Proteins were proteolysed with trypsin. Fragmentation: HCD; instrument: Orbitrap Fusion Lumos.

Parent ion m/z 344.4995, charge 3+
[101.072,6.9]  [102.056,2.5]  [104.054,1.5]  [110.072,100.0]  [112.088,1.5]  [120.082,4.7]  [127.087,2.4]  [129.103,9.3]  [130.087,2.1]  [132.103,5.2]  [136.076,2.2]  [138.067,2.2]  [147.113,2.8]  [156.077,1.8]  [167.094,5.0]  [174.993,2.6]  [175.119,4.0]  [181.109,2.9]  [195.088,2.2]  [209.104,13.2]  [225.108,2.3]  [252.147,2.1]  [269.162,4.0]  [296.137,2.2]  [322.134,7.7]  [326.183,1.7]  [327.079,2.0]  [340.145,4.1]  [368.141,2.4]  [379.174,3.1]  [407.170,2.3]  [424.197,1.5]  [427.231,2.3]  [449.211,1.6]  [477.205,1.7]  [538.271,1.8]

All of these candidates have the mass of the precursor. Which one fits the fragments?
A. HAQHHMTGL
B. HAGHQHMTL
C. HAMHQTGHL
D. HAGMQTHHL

Option C. Compare the matched b and y ions: 2 for A, 2 for B, 7 for C and 3 for D.

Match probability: 99%
Labelled peaks: 101.072 [immonium Q]; 104.054 [immonium M]; 110.072 [immonium H]; 132.103 [y1+]; 167.094 [internal GH-CO]; 181.109 [a2+]; 195.088 [internal GH]; 209.104 [b2+]; 269.162 [y2+]; 296.137 [internal TGH]; 322.134 [b3-H2O+]; 326.183 [y3+]; 340.145 [b3+]; 424.197 [internal HQTG]; 427.231 [y4+]; 449.211 [a4+]; 477.205 [b4+]